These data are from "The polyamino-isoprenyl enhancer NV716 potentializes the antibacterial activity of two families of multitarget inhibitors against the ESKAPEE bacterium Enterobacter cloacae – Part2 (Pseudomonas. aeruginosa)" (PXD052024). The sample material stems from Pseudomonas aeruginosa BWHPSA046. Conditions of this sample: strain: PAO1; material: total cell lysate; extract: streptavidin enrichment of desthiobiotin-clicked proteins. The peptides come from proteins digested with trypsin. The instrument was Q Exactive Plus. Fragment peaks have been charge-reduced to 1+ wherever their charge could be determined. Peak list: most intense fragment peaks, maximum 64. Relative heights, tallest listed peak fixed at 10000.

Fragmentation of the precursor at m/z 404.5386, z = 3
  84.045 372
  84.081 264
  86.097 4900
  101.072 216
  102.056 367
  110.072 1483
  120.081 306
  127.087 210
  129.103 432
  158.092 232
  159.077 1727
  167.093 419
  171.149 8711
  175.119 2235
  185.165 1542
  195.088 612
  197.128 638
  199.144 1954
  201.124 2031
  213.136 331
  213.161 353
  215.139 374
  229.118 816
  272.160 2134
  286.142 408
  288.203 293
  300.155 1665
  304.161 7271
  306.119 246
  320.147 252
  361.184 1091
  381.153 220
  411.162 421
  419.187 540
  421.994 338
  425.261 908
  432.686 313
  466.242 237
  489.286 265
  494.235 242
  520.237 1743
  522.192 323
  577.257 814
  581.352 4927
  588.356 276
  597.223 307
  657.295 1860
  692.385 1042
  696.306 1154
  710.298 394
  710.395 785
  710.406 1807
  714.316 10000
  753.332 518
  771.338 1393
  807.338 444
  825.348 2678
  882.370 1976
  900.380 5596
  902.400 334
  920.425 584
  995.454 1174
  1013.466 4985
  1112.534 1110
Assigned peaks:
y1	175.119
y2	304.161
y3	419.187
y4	520.237
y5	657.295
y6	714.316
y7	900.380
y8	1013.466
y9	1112.534
b2	199.144
y1-NH3	158.092
y5-H2O^2+	320.147
y6-H2O	696.306
y7-H2O	882.370
y8-H2O	995.454
a2	171.149
GH-CO internal	167.093
VL-CO internal	185.165
GH internal	195.088
VL internal	213.161
LE(cam)-CO internal	272.160
LE(cam) internal	300.155
E(cam)GH internal	381.153
GHTD internal	411.162
LE(cam)GH internal	494.235
imm E-H2O	84.045
imm L/I	86.097
imm E	102.056
imm H	110.072
ID: VVLE(cam)GHTDER
Confidence: weak, 45%
Other possibilities: VVLEGH(cam)TDER, very weak, 25%
Positional isomers that this scan does not fully resolve.
Observed mass: 1210.594 Da